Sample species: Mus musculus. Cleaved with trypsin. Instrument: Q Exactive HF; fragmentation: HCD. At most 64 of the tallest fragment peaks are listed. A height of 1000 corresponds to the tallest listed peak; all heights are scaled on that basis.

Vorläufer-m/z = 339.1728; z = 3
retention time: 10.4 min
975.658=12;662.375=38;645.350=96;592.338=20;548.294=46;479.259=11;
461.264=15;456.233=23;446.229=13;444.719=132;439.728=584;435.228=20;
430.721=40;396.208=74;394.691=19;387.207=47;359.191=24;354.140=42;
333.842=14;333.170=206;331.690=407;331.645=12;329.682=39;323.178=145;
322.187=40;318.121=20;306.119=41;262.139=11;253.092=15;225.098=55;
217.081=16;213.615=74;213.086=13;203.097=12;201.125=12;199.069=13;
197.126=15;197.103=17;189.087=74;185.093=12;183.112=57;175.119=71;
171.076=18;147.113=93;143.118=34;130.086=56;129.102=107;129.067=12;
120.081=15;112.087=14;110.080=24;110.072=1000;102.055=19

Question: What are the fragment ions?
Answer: 102.055: immonium E | 110.072: immonium H | 112.087: immonium R-NH3 | 120.081: immonium F | 175.119: y1 | 185.093: internal PS | 189.087: internal SE-CO | 197.103: a2 | 199.069: internal SE-H2O | 217.081: internal SE | 225.098: b2 | 322.187: y2 | 323.178: y5-NH3++ | 331.690: y5++ | 333.170: prec-H2O+++ | 354.140: b3 | 387.207: y6-H2O++ | 396.208: y6++ | 430.721: y7-H2O++ | 439.728: y7++ | 461.264: y3-NH3 | 548.294: y4-NH3 | 645.350: y5-NH3 | 662.375: y5

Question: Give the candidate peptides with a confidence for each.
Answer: HSEPSRFR (confidence 0.90)

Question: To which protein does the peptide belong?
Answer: Neurofilament light polypeptide (Nefl, P08551), residues 129 to 136.